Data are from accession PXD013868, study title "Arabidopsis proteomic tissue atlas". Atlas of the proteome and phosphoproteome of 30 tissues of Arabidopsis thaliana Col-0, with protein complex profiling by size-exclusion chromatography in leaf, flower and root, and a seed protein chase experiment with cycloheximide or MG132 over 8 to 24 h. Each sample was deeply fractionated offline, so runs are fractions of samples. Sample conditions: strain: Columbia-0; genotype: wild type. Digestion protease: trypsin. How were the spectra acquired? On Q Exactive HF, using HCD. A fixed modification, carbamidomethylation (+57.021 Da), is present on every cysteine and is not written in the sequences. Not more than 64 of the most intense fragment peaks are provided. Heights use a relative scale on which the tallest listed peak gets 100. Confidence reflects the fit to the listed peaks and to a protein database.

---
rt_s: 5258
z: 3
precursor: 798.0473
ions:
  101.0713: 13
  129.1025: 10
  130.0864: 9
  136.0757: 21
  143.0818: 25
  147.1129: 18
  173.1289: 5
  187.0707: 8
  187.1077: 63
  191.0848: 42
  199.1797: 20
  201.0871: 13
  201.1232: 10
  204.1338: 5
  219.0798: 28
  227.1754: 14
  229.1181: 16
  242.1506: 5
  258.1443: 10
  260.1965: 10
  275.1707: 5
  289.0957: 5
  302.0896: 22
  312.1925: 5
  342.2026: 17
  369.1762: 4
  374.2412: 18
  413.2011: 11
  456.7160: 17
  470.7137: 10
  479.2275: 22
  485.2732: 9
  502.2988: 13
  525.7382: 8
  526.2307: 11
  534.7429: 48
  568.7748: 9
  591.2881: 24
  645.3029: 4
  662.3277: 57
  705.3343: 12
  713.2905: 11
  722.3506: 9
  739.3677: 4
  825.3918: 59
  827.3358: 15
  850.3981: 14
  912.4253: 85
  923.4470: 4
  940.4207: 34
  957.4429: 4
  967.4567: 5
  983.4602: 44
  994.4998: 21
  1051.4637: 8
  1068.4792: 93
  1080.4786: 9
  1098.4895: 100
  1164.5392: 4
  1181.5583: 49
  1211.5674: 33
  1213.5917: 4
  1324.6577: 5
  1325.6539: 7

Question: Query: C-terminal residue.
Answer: Lysine, symbol K.

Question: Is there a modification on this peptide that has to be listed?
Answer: The answer is no.

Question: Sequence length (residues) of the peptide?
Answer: A total of 20 residues.

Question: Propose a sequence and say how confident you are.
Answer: SMEDLHNLQILDASYCQNLK
Confidence: high, 99%
Could also be: none in contention

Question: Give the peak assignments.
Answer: 101.0713 immonium Q | 129.1025 y(1)-H2O | 130.0864 y(1)-NH3 | 136.0757 immonium Y | 147.1129 y(1) | 187.0707 int. DA | 191.0848 a(2) | 199.1797 int. IL-CO | 201.1232 int. DL-CO | 219.0798 b(2) | 227.1754 int. IL | 229.1181 int. DL | 242.1506 int. LQ | 260.1965 y(2) | 289.0957 int. CQ | 342.2026 int. ILD | 374.2412 y(3) | 413.2011 y(6)++ | 456.7160 y(7)++ | 470.7137 b(8)++ | 485.2732 y(4)-NH3 | 502.2988 y(4) | 525.7382 b(9)-H2O++ | 526.2307 b(9)-NH3++ | 534.7429 b(9)++ | 591.2881 b(10)++ | 645.3029 y(5)-NH3 | 662.3277 y(5) | 705.3343 b(12)++ | 713.2905 b(6) | 825.3918 y(6) | 827.3358 b(7) | 912.4253 y(7) | 940.4207 b(8) | 983.4602 y(8) | 1068.4792 b(9) | 1080.4786 y(9)-H2O | 1098.4895 y(9) | 1164.5392 b(10)-NH3 | 1181.5583 b(10) | 1211.5674 y(10) | 1324.6577 y(11) | 1325.6539 y(11) M+1

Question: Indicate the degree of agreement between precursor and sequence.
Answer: We calculate m/z 798.0472, so the error is +0.1 ppm.

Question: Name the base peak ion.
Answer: That peak, m/z 1098.4895, is y(9): the last 9 residues (DASYCQNLK), charge 1+.